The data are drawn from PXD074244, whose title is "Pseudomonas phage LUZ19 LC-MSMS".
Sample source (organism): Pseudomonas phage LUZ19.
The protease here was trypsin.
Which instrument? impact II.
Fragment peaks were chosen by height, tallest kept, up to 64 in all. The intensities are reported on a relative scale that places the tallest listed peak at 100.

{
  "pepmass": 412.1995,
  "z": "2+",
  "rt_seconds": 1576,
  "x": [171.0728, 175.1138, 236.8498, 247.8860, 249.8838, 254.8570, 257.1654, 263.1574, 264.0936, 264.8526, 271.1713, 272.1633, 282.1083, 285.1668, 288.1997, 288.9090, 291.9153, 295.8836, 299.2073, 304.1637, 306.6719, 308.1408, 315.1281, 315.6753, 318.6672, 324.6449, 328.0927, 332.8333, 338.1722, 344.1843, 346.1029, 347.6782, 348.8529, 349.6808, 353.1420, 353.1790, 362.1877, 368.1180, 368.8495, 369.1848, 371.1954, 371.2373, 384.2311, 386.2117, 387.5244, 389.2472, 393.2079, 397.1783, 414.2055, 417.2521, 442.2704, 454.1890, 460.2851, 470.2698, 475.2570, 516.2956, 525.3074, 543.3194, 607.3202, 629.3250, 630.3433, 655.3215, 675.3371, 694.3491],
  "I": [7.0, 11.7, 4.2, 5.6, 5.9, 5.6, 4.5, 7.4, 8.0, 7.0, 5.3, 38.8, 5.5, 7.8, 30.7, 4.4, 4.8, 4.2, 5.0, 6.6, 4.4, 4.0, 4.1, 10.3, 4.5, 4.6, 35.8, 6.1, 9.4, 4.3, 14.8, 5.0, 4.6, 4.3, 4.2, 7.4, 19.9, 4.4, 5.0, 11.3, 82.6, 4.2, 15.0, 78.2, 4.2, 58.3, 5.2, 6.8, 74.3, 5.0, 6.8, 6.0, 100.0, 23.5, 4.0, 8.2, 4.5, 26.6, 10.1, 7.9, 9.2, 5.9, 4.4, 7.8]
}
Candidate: ESM[+15.9949]ATLR
Estimated confidence: high
Also possible: -
Chemical formula: C32H58N10O13S; Calculated monoisotopic mass: 822.3906 Da; Error: -7.4 ppm; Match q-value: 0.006; Protein: Internal virion protein (gp36, A9J7C3); Measured neutral mass: 822.384 Da; Order not shown by the fragments: L6-R7
Annotation:
| m/z | ion |
|---|---|
| 288.1997 | y2 |
| 389.2472 | y3 |
| 460.2851 | y4 |
| 607.3202 | y5 |
| 304.1637 | y5 2+ |
| 694.3491 | y6 |
| 347.6782 | y6 2+ |
| 271.1713 | y2-NH3 |
| 371.2373 | y3-H2O |
| 442.2704 | y4-H2O |
| 543.3194 | y5-CH4SO |
| 272.1633 | y5-CH4SO 2+ |
| 346.1029 | b3-H2O |